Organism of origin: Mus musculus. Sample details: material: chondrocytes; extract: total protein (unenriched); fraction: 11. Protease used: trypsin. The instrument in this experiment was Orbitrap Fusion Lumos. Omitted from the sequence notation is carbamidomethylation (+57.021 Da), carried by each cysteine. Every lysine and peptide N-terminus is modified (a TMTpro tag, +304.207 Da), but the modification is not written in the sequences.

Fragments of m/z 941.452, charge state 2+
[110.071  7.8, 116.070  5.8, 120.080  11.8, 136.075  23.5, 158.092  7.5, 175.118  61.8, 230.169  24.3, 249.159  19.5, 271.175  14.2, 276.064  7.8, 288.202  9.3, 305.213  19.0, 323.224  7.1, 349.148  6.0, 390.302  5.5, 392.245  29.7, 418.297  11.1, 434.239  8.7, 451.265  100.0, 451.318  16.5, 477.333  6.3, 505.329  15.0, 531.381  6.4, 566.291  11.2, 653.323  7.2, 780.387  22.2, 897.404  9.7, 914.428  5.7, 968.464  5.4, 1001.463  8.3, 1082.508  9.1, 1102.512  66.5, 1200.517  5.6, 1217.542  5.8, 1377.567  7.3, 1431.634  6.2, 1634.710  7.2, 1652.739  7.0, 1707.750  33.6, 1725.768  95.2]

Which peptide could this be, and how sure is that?
SICDTSNFSDYIR
Posterior probability: 99%
Competing matches: nothing close

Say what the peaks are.
451.265 = y3 | 1102.512 = y9 | 175.118 = y1 | 392.245 = b1 | 136.075 = imm(Y) | 780.387 = b4 | 305.213 = cleaved tag | 505.329 = b2 | 271.175 = y2-NH3 | 120.080 = imm(F) | 566.291 = y4 | 897.404 = y7-NH3 | 288.202 = y2 | 1082.508 = b7 | 434.239 = y3-NH3 | 1001.463 = y8 | 276.064 = int(CD) | 158.092 = y1-NH3 | 1377.567 = y11 | 653.323 = y5 | 477.333 = a2 | 1431.634 = b10 | 349.148 = int(SNF) | 1217.542 = y10 | 914.428 = y7 | 1200.517 = y10-NH3 | 968.464 = b6

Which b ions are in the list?
b1, b2, b4, b6, b7 and b10.

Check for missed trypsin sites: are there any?
No missed cleavages.

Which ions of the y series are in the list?
y1, y2, y3, y4, y5, y7, y8, y9, y10 and y11.

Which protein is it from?
Ubiquitin-like modifier-activating enzyme 1 (Uba1, Q02053), residues 276 to 288.